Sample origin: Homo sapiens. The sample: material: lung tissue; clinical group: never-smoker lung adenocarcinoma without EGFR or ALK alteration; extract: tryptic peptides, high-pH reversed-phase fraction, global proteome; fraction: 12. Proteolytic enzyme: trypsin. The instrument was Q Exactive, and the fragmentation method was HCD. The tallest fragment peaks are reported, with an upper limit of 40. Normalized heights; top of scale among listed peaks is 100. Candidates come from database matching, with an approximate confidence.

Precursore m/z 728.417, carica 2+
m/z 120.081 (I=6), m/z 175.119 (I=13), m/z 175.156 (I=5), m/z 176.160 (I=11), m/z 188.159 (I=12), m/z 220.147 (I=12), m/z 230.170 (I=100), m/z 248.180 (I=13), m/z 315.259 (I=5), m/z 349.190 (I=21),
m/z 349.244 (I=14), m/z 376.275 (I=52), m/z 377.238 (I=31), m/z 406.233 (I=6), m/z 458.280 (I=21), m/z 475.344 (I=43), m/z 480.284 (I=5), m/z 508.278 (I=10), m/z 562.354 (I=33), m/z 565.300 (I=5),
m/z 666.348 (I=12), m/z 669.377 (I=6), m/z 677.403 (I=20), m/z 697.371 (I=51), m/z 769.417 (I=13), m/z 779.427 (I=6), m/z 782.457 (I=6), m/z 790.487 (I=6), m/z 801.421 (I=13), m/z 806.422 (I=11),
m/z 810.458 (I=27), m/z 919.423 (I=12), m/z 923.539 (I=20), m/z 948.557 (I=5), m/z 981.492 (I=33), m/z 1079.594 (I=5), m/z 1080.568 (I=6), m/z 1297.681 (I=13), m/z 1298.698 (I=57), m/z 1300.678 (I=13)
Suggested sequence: [TMT6plex]-FMGTISDVK[TMT6plex], probability 99%
Chemical formula: C60[13C]8H112N12[15N]2O18S
Explained intensity: 48%
Backbone bonds with an ion: 7 of 8
Organism: Homo sapiens
Residues the ladder does not order: S6-D7
Ions assigned: immonium F at 120.08, cleaved tag at 230.17, a1 at 349.24, y1 at 376.28, b1 at 377.24, y2 at 475.34, a2 at 480.28, b2 at 508.28, b3 at 565.30, b4 at 666.35, y4 at 677.40, b5 at 779.43, y5 at 790.49, y7 at 948.56, b7 at 981.49, y8 at 1079.59, b8 at 1080.57